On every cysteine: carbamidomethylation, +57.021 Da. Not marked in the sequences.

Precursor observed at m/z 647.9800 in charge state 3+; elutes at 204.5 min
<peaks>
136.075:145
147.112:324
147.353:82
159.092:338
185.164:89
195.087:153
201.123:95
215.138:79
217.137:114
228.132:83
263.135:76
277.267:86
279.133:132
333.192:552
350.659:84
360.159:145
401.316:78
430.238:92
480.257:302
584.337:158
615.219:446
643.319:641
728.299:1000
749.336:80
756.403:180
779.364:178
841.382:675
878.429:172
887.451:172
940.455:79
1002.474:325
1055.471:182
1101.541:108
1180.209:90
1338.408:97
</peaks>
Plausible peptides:
* STCHELLVDMIYFWK [0.99]
Modified residues: only the fixed ones
Elemental formula: C90H132N20O24S2
Error: +0.9 ppm
Share of listed intensity explained: 74%
Protein: Testin (TES, Q9UGI8)
Taxon: Homo sapiens
Residues the ladder does not order: S1-E5
Labelled peaks:
<peaks>
136.075:145 "immonium Y"
147.112:324 "y1"
147.353:82 "none"
159.092:338 "immonium W"
185.164:89 "none"
195.087:153 "none"
201.123:95 "none"
215.138:79 "none"
217.137:114 "none"
228.132:83 "none"
263.135:76 "none"
277.267:86 "none"
279.133:132 "none"
333.192:552 "y2"
350.659:84 "none"
360.159:145 "internal-DMI"
401.316:78 "none"
430.238:92 "none"
480.257:302 "y3"
584.337:158 "none"
615.219:446 "b5"
643.319:641 "y4"
728.299:1000 "b6"
749.336:80 "none"
756.403:180 "y5"
779.364:178 "none"
841.382:675 "b7"
878.429:172 "none"
887.451:172 "y6"
940.455:79 "b8"
1002.474:325 "y7"
1055.471:182 "b9"
1101.541:108 "y8"
1180.209:90 "none"
1338.408:97 "none"
</peaks>

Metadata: The sample was sourced from Homo sapiens. Sample conditions: material: cultured cells; medium: RPMI 1640 with 10% fetal calf serum. Fragmentation technique: HCD.